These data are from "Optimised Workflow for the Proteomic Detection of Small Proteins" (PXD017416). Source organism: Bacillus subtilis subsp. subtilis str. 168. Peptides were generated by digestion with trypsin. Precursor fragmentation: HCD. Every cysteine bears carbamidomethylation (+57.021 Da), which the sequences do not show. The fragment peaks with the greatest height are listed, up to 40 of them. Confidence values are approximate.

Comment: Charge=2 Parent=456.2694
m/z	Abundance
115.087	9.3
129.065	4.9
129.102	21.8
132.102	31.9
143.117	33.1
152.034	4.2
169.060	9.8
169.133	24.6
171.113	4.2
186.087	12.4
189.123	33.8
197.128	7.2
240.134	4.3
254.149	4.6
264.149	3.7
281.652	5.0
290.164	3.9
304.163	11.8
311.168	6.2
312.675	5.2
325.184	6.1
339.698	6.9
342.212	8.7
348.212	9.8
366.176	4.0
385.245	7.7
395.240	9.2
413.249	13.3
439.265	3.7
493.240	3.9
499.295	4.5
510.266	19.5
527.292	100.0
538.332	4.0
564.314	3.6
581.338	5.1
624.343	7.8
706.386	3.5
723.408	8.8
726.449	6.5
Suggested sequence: GQKVNPVGL, probability 99%
Formula: C40H70N12O12 | Theoretical neutral mass: 910.5236 Da | Matched intensity: 73% | Backbone bonds with an ion: 6 of 8 | From protein: Small ribosomal subunit protein uS3 (rpsC, P21465) | Protein positions: 2-10 | Protein's organism: Bacillus subtilis | Measured neutral mass: 910.524 Da | Termini: one end was not made by the enzyme | Residues whose order the peaks leave open: G1-Q2, K3-V4
Explained peaks:
m/z 527.292: b5
m/z 189.123: y2
m/z 132.102: y1
m/z 169.133: internal-PV-CO
m/z 510.266: b5-NH3
m/z 413.249: b4
m/z 186.087: b2
m/z 304.163: b6-NH3²⁺
m/z 169.060: b2-NH3
m/z 395.240: b4-H2O
m/z 723.408: b7
m/z 342.212: internal-KVN
m/z 624.343: b6
m/z 385.245: y4
m/z 197.128: internal-PV
m/z 726.449: y7
m/z 311.168: internal-VNP
m/z 312.675: b6²⁺
m/z 254.149: internal-PVG
m/z 499.295: a5
m/z 171.113: y2-H2O
m/z 264.149: b5²⁺
m/z 439.265: internal-KVNP
m/z 706.386: b7-NH3